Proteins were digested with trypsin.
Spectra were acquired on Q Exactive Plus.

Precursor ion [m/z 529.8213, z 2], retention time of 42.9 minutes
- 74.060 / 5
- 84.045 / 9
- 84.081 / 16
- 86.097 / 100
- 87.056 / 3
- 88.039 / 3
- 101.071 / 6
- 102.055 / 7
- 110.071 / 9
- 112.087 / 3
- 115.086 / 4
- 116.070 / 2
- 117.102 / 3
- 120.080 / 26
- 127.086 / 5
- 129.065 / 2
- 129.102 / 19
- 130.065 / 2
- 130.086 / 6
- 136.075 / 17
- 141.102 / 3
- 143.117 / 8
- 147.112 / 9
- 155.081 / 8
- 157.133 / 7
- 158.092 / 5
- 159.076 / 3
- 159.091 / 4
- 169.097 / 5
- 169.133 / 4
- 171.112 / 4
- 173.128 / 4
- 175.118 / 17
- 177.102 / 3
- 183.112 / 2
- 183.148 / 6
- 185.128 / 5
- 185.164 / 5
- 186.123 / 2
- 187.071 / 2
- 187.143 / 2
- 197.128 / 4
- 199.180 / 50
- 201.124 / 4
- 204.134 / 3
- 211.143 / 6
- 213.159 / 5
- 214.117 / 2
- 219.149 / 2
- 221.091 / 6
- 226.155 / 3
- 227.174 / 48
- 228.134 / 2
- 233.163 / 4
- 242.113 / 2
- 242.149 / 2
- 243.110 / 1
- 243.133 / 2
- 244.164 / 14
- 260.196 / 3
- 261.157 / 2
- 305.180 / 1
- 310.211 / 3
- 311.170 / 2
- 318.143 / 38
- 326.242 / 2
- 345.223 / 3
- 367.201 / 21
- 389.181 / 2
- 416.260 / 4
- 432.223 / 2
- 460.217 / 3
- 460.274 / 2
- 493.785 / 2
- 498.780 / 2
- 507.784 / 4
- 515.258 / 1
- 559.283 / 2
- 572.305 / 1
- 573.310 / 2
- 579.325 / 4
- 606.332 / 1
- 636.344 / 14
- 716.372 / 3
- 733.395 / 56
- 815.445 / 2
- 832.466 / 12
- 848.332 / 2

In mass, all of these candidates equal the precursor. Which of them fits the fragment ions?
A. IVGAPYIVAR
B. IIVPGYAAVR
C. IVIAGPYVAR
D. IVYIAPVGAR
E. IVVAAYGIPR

B = IIVPGYAAVR.

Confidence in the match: 0.99
Peak identities: y1+ = 175.12 | y3+ = 345.22 | y4+ = 416.26 | y5+ = 579.33 | y6+ = 636.34 | y7+ = 733.40 | y7++ = 367.20 | y8+ = 832.47 | b2+ = 227.17 | b3+ = 326.24 | y1-NH3+ = 158.09 | y7-NH3+ = 716.37 | y8-NH3+ = 815.45 | a2+ = 199.18 | int PG-CO = 127.09 | int AV-CO = 143.12 | int PG = 155.08 | int VP-CO = 169.13 | int AV = 171.11 | int IV-CO = 185.16 | int VP = 197.13 | int IV = 213.16 | int GY = 221.09 | int AAV = 242.15 | int IVP = 310.21 | int PGY = 318.14 | int PGYA = 389.18 | int PGYAA = 460.22 | int PGYAAV = 559.28 | imm L/I = 86.10 | imm R-NH3 = 112.09 | imm Y = 136.08